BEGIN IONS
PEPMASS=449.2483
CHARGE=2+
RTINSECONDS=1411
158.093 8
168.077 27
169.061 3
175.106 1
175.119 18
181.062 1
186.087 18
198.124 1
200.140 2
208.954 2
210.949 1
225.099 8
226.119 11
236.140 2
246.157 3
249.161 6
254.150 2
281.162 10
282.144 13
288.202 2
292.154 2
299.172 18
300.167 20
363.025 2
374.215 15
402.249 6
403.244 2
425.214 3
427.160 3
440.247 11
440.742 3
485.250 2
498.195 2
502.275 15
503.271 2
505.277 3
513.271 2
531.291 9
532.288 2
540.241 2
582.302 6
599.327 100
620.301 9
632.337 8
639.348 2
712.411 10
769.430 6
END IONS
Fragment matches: y1 175.119 | y2 246.157 | y3 374.215 | y4 502.275 | y5 599.327 | y5^2 300.167 | y6 712.411 | y7 769.430 | b2 186.087 | b3 299.172 | y4-NH3 485.250 | y5-NH3 582.302 | b2-H2O 168.077 | b2-NH3 169.061 | b3-H2O 281.162 | b3-NH3 282.144 | a2 158.093 | prec-H2O^2 440.247 | int PQ-CO 198.124 | int PQ 226.119 | int PQQA 425.214
Candidate sequences:
* QGLPQQAR [firm]
Mods: none
Chemical formula: C37H64N14O12
Calculated monoisotopic mass: 896.4828 Da
Intensity explained: 79%
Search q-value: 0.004
Measured neutral mass: 896.482 Da
Stretches of unproven order: none

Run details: Proteins were cut into peptides with trypsin. Spectra from Q Exactive.